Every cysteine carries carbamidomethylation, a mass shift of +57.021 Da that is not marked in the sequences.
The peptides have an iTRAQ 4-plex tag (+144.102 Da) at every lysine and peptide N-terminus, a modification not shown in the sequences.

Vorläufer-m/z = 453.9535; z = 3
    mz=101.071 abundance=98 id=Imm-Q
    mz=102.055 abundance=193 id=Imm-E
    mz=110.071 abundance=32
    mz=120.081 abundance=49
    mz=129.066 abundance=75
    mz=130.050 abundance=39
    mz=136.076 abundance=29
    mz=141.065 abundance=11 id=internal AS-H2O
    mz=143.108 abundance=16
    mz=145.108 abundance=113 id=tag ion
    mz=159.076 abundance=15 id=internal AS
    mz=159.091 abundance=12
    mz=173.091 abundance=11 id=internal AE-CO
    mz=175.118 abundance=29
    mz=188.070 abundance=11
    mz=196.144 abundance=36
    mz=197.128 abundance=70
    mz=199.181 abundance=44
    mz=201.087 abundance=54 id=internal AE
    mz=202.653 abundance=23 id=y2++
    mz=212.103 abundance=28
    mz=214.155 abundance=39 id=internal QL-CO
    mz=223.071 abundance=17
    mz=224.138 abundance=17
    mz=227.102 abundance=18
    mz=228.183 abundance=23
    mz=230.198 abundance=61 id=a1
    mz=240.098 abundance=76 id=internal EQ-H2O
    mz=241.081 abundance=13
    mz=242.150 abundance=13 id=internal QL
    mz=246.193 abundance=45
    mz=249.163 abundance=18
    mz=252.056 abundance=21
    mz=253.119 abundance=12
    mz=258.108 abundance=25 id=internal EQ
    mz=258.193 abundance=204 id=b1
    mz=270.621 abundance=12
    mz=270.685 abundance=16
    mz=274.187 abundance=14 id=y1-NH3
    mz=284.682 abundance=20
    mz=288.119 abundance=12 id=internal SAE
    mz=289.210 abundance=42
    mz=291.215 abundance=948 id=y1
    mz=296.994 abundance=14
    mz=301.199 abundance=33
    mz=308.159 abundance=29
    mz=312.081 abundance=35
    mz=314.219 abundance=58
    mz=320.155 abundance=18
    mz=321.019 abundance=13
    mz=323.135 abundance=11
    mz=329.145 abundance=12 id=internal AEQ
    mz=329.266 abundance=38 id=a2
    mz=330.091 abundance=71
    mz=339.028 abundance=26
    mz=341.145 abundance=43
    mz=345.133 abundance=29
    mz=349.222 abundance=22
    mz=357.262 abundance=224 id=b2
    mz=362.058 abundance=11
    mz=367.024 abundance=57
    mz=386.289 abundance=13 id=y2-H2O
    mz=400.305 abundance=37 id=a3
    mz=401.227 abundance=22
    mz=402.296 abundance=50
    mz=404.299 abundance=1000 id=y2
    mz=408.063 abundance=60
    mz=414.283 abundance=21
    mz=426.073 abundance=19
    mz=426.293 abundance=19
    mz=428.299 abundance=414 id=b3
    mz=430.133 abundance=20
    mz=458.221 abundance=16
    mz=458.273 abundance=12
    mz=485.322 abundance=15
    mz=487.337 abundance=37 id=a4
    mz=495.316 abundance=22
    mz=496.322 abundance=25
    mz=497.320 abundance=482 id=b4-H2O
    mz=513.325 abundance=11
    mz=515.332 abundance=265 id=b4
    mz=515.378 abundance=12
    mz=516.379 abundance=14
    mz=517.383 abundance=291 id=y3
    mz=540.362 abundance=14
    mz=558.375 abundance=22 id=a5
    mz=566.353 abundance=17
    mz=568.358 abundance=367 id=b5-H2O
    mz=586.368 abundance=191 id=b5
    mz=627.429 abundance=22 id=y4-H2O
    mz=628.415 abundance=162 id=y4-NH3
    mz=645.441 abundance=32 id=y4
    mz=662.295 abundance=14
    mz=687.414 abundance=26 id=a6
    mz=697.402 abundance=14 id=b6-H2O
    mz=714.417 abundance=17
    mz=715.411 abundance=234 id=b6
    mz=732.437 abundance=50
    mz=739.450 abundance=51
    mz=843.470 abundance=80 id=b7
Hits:
1. LVASAEQLLK (0.99)
PTMs: only the fixed ones
Chemical formula: C56[13C]6H110N14[15N]2O17
Precursor mass error: +0.7 ppm
Intensity explained: 77%
Cleavages seen: 9 of 9
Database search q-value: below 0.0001

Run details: The sample material stems from Mus musculus. Recorded for this sample: material: sperm; itraq mix: Cmtm4 knockout and wild type. Cleavage enzyme: trypsin. Acquired on Q Exactive.